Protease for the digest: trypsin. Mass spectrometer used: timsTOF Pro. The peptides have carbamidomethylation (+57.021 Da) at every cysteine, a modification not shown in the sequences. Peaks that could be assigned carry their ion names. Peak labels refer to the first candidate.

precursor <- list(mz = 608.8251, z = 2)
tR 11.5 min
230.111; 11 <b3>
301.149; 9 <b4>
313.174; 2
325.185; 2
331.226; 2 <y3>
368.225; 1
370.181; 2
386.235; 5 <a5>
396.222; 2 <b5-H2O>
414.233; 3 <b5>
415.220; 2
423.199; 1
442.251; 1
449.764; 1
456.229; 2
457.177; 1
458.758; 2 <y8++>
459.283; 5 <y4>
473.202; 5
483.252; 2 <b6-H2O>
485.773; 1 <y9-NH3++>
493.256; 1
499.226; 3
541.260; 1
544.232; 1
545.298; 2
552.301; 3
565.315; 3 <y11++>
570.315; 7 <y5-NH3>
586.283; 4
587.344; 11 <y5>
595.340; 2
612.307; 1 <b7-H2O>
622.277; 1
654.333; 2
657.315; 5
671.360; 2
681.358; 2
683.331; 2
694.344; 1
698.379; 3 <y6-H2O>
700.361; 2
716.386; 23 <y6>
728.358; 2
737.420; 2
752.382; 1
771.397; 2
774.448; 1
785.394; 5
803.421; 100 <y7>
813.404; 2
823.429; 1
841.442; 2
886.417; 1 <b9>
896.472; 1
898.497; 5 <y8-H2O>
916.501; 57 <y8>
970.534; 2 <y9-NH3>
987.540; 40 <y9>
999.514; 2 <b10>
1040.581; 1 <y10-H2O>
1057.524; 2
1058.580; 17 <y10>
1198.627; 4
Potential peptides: {"SAAALSEQQLAK": 0.99}
PTMs: none; Elemental formula: C51H89N15O19; Theoretical neutral mass: 1215.6459 Da; Error: -8.4 ppm; Explained intensity: 80%; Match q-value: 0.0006; Specificity: one end was not made by the enzyme; Order not fixed by the main ion series: A11-K12